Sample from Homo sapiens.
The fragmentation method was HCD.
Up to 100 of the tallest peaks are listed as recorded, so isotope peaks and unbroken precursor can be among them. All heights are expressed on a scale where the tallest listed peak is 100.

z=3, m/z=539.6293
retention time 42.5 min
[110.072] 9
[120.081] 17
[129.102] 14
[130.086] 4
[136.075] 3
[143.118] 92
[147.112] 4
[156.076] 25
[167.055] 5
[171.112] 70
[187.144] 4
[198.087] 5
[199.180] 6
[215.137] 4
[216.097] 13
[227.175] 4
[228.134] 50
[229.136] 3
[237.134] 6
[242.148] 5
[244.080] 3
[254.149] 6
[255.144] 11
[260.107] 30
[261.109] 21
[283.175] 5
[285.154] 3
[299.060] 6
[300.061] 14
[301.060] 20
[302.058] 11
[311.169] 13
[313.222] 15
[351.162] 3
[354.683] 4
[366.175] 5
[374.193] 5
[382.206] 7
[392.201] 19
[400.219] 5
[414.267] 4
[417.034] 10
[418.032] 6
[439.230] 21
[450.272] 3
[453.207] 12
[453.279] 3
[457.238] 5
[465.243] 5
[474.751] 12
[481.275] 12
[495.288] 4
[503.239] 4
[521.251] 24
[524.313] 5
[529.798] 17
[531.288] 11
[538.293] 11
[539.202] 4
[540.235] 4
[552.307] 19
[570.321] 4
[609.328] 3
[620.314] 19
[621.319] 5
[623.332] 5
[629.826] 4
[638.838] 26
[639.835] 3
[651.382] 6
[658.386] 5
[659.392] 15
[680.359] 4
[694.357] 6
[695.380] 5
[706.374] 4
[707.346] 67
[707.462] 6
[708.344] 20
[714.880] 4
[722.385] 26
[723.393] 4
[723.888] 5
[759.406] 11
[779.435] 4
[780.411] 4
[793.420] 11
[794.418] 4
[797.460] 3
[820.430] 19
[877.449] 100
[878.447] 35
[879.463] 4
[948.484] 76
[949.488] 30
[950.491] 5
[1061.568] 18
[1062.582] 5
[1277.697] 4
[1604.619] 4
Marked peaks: 877.449 [y8], 143.118 [a2], 948.484 [y9], 171.112 [b2], 707.346 [y6], 228.134 [b3], 878.447 [y8 13C], 949.488 [y9 13C], 638.838 [y13++], 156.076 [y1], 521.251 [y4], 439.230 [y8++], 708.344 [y6 13C], 392.201 [y3], 620.314 [y5], 820.430 [y7], 1061.568 [y10], 216.097 [internal GGT], 453.207 [internal SVEH], 474.751 [y9++], 759.406 [y16++], 531.288 [y10++], 255.144 [y2], 110.072 [imm. H], 237.134 [y2-H2O], 651.382 [b8-H2O], 366.175 [internal VEH], 950.491 [y9 13C2], 374.193 [y3-H2O], 465.243 [internal VEHV], 198.087 [internal GGT-H2O], 621.319 [y5 13C], 695.380 [y14++], 242.148 [internal AGL], 723.888 [y15++], 187.144 [internal TL-CO], 714.880 [y15-H2O++], 779.435 [b10-H2O], 503.239 [y4-H2O], 215.137 [internal TL], 629.826 [y13-H2O++], 797.460 [b10], 229.136 [b3 13C], 285.154 [internal GLGG]
Assignment: VAGLGGTLAGLSVEHVH
Assignment confidence: secure
Could also be: nothing close
Mods: none
Elemental formula: C71H117N21O22
Bond coverage: 14 of 16
Protein match: Bcl-2-like protein 12 (BCL2L12, Q9HB09)
Organism: Homo sapiens
Neutral mass: 1615.866 Da
Stretches of unproven order: G5-T7